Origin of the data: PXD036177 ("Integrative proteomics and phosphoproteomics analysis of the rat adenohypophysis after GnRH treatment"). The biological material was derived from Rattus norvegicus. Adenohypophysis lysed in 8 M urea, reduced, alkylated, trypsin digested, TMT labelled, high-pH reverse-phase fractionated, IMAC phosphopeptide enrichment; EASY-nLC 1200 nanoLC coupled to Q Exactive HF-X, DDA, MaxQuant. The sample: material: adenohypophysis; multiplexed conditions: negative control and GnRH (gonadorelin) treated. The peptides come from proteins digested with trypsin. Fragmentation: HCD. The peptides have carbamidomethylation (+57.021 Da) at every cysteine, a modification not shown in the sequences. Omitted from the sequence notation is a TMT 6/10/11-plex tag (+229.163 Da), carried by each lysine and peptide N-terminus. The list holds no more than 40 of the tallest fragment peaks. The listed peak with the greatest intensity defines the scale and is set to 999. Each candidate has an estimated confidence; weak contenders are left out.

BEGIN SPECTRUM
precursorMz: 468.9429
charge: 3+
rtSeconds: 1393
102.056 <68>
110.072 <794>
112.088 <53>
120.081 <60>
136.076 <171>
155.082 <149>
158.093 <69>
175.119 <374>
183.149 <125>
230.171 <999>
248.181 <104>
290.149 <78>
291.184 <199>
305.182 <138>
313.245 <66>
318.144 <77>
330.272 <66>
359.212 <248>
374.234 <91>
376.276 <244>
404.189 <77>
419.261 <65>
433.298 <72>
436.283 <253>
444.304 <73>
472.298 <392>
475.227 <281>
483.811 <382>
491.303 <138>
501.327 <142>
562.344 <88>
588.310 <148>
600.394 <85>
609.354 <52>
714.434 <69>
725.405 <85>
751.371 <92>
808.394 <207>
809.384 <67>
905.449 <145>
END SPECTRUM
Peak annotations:
  376.276 y1 +K
  491.303 y2 +D
  562.344 y3 +A
  501.327 b3 +ATV
  600.394 b4 +V
  714.434 b5 +N
  102.056 Imm-E
  230.171 cleaved tag
Suggested sequence: ATVVNEADK (confidence 0.90)
Chemical formula: C55[13C]8H107N13[15N]2O20; Monoisotopic mass: 1403.8026 Da; Precursor mass error: +3.0 ppm; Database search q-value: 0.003; Species: Rattus norvegicus; Measured neutral mass: 1403.807 Da